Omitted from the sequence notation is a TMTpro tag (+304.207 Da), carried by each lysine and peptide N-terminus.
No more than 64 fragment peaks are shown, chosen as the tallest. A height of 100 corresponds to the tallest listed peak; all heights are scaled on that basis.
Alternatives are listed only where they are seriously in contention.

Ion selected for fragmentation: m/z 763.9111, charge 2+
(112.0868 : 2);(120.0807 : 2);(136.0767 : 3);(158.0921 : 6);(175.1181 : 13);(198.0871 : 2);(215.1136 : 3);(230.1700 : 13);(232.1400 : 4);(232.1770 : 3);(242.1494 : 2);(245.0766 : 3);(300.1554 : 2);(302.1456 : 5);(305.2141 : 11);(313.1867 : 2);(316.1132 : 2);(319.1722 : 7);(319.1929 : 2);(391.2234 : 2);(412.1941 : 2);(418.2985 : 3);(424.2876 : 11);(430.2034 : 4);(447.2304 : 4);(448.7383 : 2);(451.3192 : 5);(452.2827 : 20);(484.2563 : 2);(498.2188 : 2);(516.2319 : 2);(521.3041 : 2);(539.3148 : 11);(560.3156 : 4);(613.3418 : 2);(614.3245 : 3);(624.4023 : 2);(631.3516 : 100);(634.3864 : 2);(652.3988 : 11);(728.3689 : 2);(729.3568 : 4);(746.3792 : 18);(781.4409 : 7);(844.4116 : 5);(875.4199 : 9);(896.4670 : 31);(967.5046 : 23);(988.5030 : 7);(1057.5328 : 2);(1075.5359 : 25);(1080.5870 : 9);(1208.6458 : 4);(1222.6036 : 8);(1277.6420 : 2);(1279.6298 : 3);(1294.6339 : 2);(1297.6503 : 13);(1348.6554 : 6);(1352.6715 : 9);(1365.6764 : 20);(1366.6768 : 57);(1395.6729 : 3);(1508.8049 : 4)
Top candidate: FSIEDALQSGR
Probability correct: 99%
PTMs: only the fixed ones
Precursor error: +1.0 ppm
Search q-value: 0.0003
Protein's organism: Mus musculus
Neutral mass: 1525.808 Da
Residues whose order the peaks leave open: none
Peak assignments:
- 175.1181: y1 +R
- 232.1400: y2 +G
- 319.1722: y3 +S
- 447.2304: y4 +Q
- 560.3156: y5 +L
- 631.3516: y6 +A
- 746.3792: y7 +D
- 875.4199: y8 +E
- 988.5030: y9 +I
- 1075.5359: y10 +S
- 452.2827: b1 +F
- 539.3148: b2 +S
- 652.3988: b3 +I
- 781.4409: b4 +E
- 896.4670: b5 +D
- 967.5046: b6 +A
- 1080.5870: b7 +L
- 1208.6458: b8 +Q
- 158.0921: y1-NH3
- 215.1136: y2-NH3
- 302.1456: y3-NH3
- 430.2034: y4-NH3
- 613.3418: y6-H2O
- 614.3245: y6-NH3
- 728.3689: y7-H2O
- 729.3568: y7-NH3
- 1057.5328: y10-H2O
- 521.3041: b2-H2O
- 634.3864: b3-H2O
- 424.2876: a1
- 624.4023: a3
- 242.1494: int. LQ
- 245.0766: int. ED
- 300.1554: int. DAL
- 313.1867: int. ALQ
- 316.1132: int. EDA
- 112.0868: imm. R-NH3
- 120.0807: imm. F
- 305.2141: cleaved tag

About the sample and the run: Taxonomy: Mus musculus. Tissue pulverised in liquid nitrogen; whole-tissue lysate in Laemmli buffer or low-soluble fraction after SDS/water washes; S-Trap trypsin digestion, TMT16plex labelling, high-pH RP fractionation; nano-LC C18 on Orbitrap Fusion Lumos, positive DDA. The sample: strain: C57BL/6J; genotype: wild type; mixed in run: ages 6, 15, 24 and 30 months. Cleavage enzyme: trypsin. Spectrometer: Orbitrap Fusion Lumos.